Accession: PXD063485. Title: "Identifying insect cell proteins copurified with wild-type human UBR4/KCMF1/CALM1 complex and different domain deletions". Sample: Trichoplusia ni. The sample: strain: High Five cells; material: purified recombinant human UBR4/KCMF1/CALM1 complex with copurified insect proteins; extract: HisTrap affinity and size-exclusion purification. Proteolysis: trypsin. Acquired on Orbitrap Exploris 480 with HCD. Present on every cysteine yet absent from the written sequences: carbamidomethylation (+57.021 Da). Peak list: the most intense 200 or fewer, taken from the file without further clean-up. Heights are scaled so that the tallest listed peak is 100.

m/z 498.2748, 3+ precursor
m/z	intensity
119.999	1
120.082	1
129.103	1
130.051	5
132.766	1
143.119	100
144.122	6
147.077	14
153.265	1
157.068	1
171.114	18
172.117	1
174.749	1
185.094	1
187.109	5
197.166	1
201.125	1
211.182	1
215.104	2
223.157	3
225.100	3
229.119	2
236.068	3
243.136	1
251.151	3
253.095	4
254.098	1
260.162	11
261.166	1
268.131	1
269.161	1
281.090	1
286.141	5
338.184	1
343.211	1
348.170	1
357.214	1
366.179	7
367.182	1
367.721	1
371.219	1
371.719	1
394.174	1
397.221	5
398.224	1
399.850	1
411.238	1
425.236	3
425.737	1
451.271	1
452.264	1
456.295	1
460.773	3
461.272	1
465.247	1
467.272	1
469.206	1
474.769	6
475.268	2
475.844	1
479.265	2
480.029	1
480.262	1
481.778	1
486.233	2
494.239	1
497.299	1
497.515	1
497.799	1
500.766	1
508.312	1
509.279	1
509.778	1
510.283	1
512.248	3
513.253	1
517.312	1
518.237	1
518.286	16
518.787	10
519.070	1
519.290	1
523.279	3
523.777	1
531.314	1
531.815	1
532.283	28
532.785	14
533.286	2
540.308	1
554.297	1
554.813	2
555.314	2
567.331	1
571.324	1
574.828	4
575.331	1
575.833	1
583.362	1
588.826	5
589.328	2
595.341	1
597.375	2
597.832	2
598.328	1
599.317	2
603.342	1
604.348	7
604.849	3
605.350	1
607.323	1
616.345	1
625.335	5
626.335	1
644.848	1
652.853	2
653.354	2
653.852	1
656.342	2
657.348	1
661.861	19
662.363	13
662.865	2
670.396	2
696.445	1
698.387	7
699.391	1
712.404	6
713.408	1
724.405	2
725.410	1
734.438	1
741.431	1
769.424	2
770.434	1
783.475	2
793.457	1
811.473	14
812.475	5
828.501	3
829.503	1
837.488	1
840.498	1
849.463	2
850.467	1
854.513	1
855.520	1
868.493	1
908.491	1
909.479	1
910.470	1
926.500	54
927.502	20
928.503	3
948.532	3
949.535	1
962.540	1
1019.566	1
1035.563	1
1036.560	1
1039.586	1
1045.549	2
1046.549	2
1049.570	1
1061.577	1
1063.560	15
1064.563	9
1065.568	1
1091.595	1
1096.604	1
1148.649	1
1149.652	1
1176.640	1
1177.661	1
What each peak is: 147.077 y1 +Q; 260.162 y2 +I; 397.221 y3 +H; 512.248 y4 +D; 625.335 y5 +I; 724.405 y6 +V; 837.488 y7 +L; 554.813 y9^2+ +DR; 604.348 y10^2+ +V; 661.861 y11^2+ +D; 171.114 b2 +GL; 286.141 b3 +D; 656.342 b6 +VDR; 769.424 b7 +L; 868.493 b8 +V; 1096.604 b10 +ID; 130.051 y1-NH3; 243.136 y2-NH3; 494.239 y4-H2O; 607.323 y5-H2O; 1091.595 y9-NH3; 595.341 y10-H2O^2+; 652.853 y11-H2O^2+; 268.131 b3-H2O; 143.119 a2; 741.431 a7; 840.498 a8; 187.109 int DV-CO; 201.125 int LD-CO; 215.104 int DV; 223.157 int HI-CO; 225.100 int DH-CO; 229.119 int LD; 251.151 int HI; 253.095 int DH; 366.179 int IDH; 465.247 int VIDH; 479.265 int IDHI; 486.233 int DVDR; 144.122 a2 isotope; 172.117 b2 isotope; 254.098 int DH isotope; 261.166 y2 isotope; 367.182 int IDH isotope; 398.224 y3 isotope; 513.253 y4 isotope; 555.314 y9^2+ isotope; 604.849 y10^2+ isotope; 605.350 y10^2+ 2nd isotope; 626.335 y5 isotope; 653.354 y11-H2O^2+ isotope; 653.852 y11-H2O^2+ 2nd isotope; 657.348 b6 isotope; 662.363 y11^2+ isotope; 662.865 y11^2+ 2nd isotope; 725.410 y6 isotope; 770.434 b7 isotope
Assignment: GLDVDRLVIDHIQ (prob. 99%)
Modifications: none
Molecular formula: C65H109N19O21
Intensity explained: 47%
Backbone bonds with an ion: 10 of 12
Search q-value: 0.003
Species: Trichoplusia ni
Precursor neutral mass: 1491.803 Da
Cleavage: one end was not made by the enzyme
Order taken from the database: G1-L2, D5-R6